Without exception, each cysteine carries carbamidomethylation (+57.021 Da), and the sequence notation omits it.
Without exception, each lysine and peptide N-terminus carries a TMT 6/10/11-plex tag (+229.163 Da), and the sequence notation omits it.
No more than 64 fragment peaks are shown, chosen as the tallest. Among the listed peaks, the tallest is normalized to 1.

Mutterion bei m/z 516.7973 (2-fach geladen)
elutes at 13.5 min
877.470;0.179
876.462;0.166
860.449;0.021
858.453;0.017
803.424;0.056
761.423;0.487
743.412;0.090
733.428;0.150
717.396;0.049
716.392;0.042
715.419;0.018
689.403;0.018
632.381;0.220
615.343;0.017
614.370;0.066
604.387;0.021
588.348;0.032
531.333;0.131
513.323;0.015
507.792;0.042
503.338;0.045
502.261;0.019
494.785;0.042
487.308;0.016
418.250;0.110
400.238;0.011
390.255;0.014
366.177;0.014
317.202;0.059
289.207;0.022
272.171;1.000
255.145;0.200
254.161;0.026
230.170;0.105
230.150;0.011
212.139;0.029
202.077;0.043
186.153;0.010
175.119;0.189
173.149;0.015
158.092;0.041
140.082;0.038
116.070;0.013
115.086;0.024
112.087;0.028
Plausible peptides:
- STLTEPR (toss-up, 50%)
- STITEPR (toss-up, 50%)
I/L variants: identical fragment masses.
Measured neutral mass: 1031.580 Da
Peaks accounted for (top candidate):
ion	m/z
y2	272.17
b5	761.42
b4	632.38
y2-NH3	255.15
y1	175.12
a5	733.43
b3	531.33
b2	418.25
tag ion	230.17
b5-H2O	743.41
b4-H2O	614.37
b1	317.20
a3	503.34
precursor-H2O 2+	507.79
y6	716.39
y1-NH3	158.09
imm(R-NH3)	112.09
y2-H2O	254.16
a1	289.21
a4	604.39
y4	502.26
y5	615.34
b3-H2O	513.32
a2	390.26
b2-H2O	400.24

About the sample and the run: Origin (species): Chryseobacterium sp. P567. Digested with trypsin. Setup: Orbitrap Exploris 480, HCD.